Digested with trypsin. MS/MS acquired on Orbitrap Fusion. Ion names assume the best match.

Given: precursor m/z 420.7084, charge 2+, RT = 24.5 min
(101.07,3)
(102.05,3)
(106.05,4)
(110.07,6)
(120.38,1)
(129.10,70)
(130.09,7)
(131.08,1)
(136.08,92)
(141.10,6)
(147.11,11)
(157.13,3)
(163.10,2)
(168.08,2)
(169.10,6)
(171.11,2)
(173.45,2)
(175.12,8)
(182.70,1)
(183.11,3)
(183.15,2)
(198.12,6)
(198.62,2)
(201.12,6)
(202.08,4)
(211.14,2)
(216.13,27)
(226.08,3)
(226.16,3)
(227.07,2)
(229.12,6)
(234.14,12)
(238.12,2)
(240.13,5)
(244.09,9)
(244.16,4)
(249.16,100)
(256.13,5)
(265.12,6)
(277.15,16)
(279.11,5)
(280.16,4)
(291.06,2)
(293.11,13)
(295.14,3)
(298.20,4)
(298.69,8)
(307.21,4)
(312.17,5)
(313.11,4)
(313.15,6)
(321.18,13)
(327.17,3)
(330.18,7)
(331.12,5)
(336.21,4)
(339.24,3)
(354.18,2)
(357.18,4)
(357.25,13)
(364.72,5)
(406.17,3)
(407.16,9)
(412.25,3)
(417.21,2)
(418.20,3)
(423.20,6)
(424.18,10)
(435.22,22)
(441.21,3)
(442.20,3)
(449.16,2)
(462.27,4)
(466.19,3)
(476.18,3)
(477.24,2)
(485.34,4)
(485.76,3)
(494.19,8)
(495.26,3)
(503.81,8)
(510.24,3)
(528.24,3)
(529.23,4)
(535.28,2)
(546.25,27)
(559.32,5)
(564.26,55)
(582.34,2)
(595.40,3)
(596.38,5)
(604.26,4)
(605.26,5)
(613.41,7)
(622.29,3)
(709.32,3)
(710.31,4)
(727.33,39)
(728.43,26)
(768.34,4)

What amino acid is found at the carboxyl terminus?
That is serine (S).

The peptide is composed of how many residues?
Residues: 7.

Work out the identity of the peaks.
[(106.05, "y1"), (234.14, "y2"), (321.18, "y3"), (435.22, "y4"), (564.26, "y5"), (727.33, "y6"), (277.15, "b2"), (216.13, "y2-H2O"), (417.21, "y4-H2O"), (418.20, "y4-NH3"), (546.25, "y5-H2O"), (709.32, "y6-H2O"), (710.31, "y6-NH3"), (249.16, "a2"), (202.08, "int. NS"), (226.08, "int. EN-H2O"), (244.09, "int. EN"), (265.12, "int. YE-CO"), (293.11, "int. YE"), (312.17, "int. NSK-H2O"), (313.11, "int. ENS-H2O"), (330.18, "int. NSK"), (331.12, "int. ENS"), (407.16, "int. YEN"), (494.19, "int. YENS"), (102.05, "imm. E"), (136.08, "imm. Y")]

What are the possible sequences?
{"LYENSKS": "near certain, 99%"}

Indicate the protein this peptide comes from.
Sodium:solute symporter family protein (WMQ36_29335, A0ABV1DFE1, Enterocloster hominis), residues 464 to 470.

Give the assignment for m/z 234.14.
m/z 234.14 is y2: the last 2 residues (KS), charge 1+.

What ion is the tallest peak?
The signal at m/z 249.16 corresponds to a2, namely the first 2 residues (LY), charge 1+, minus CO.